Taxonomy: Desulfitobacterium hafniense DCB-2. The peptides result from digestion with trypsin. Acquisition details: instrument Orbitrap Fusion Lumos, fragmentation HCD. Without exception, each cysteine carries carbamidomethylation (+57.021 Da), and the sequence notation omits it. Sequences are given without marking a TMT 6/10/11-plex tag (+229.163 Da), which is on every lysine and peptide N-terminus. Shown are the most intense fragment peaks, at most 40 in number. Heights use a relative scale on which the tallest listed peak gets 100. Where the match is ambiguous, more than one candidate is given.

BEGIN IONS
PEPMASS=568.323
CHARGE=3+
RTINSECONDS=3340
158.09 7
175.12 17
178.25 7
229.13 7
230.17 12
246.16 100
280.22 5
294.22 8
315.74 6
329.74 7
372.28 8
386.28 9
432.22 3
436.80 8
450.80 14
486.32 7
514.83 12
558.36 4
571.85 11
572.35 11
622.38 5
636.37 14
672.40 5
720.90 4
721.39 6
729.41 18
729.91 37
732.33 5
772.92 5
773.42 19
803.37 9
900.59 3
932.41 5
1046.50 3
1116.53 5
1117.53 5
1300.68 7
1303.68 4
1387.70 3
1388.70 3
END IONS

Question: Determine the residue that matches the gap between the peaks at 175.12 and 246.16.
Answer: The spacing comes out at 71.04. That corresponds to alanine (A), residue mass 71.04.

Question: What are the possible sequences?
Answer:
1. KALEAGNEADAR 99%

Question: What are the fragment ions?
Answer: 158.09: y1-17, 175.12: y1, 229.13: y2-17, 230.17: tag ion, 246.16: y2, 294.22: b1^2, 329.74: b2^2, 386.28: b3^2, 432.22: y4, 450.80: b4^2, 486.32: b5^2, 514.83: b6^2, 571.85: b7^2, 572.35: b7^2 isotope, 636.37: b8^2, 720.90: b10-17^2, 721.39: b10-17^2 isotope, 729.41: b10^2, 732.33: y7, 803.37: y8, 900.59: b4, 932.41: y9, 1116.53: y11, 1117.53: y11 isotope

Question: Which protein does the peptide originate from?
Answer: Phage shock protein A, PspA (Dhaf_3075, B8G037), residues 77 to 88.

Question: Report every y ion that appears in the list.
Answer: y1, y2, y4, y7, y8, y9 and y11.

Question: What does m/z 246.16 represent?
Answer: The peak at m/z 246.16 is y2: the last 2 residues (AR), charge 1+.

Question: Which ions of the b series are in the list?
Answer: b1, b2, b3, b4, b5, b6, b7, b8 and b10.